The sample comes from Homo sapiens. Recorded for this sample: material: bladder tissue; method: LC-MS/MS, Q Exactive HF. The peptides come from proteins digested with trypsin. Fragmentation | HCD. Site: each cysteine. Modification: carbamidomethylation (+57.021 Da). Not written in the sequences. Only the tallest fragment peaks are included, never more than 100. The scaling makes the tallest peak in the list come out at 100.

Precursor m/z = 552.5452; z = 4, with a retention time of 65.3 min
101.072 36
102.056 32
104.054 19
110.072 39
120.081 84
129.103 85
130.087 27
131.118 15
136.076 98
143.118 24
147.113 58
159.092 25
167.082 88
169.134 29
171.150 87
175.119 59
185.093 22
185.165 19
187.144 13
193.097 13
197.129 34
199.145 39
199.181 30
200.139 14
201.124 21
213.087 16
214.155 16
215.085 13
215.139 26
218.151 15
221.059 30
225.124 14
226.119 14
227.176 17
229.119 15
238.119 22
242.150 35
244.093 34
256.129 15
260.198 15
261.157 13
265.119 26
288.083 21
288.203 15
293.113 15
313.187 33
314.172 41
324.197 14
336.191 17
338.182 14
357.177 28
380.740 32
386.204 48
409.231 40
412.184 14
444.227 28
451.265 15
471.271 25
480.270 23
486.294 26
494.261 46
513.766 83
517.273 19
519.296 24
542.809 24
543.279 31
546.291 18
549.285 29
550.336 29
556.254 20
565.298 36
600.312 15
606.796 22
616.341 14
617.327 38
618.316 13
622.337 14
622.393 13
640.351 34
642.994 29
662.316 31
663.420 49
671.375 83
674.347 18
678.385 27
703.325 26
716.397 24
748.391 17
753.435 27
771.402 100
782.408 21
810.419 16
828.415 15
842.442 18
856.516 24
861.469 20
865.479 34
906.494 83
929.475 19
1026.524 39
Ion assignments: 771.402 = y7 | 513.766 = y10^2 | 175.119 = y1 | 386.204 = y7^2 | 409.231 = y3 | 1026.524 = y10 | 110.072 = Imm-H | 617.327 = y5 | 101.072 = a1 | 640.351 = b6 | 313.187 = b3 | 662.316 = y13-NH3^2 | 549.285 = y11^2 | 357.177 = internal-LQD | 444.227 = b4 | 753.435 = b7 | 480.270 = y4 | 238.119 = internal-APS-H2O | 606.796 = y12^2 | 104.054 = Imm-M | 929.475 = y9 | 674.347 = y6 | 842.442 = y8 | 256.129 = internal-APS | 412.184 = internal-QDAP | 622.337 = b6-H2O | 226.119 = internal-APG
Best hit: QALMPVILQDAPSAPGHAPHR as its M+1 isotope (very likely)
Theoretical neutral mass: 2205.1477 Da
Share of listed intensity explained: 29%
Backbone bonds with an ion: 15 of 20
Protein match: Serine/threonine-protein kinase D2 (PRKD2, Q9BZL6)
Organism: Homo sapiens